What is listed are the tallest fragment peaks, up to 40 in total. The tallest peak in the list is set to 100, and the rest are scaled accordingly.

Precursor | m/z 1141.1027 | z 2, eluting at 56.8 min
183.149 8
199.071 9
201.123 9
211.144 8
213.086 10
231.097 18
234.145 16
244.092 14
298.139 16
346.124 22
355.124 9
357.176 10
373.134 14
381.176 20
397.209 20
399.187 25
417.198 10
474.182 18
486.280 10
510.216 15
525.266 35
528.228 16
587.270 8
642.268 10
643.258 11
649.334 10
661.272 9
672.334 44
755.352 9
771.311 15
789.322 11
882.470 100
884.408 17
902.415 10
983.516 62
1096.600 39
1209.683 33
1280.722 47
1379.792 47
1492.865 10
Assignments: y2 at 234.145, y3 at 397.209, y5 at 525.266, y6 at 672.334, y8 at 882.470, y9 at 983.516, y10 at 1096.600, y11 at 1209.683, y12 at 1280.722, y13 at 1379.792, y14 at 1492.865, b4 at 417.198, b6 at 661.272, b7 at 789.322, b8 at 902.415, b2-H2O at 199.071, b3-H2O at 298.139, b4-H2O at 399.187, b5-H2O at 528.228, b6-H2O at 643.258, b7-H2O at 771.311, b8-H2O at 884.408, internal-PI-CO at 183.149, internal-VT at 201.123, internal-PI at 211.144, internal-TE-H2O at 213.086, internal-TE at 231.097, internal-DQ at 244.092, internal-TED at 346.124, internal-EDQ-H2O at 355.124, internal-DQI at 357.176, internal-EDQ at 373.134, internal-TEDQ at 474.182, internal-PIFGAY at 649.334
What it could be: {"ESVTEDQIVALLTPIFGAYSK": "99%"}
Modified residues: none; Formula: C104H165N23O34; Theoretical neutral mass: 2280.1889 Da; Mass error: +0.8 ppm; Bonds covered: 13 of 20; Protein: Flavodoxin-like domain-containing protein (PCOR1329_LOCUS27007, A0ABN9S7V0); Location: 842-862; Order not shown by the fragments: E1-T4, E5-D6, P14-I15, G17-A18, S20-K21

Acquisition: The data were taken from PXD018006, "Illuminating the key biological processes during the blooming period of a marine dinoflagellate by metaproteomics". Organism(s): Prorocentrum donghaiense. Sample details: material: cells (field phytoplankton); setting: coastal sea, dinoflagellate bloom area; extract: tryptic peptides, high-pH reversed-phase fraction. The digest was prepared with trypsin. MS2 spectra: HCD, acquired on Q Exactive HF.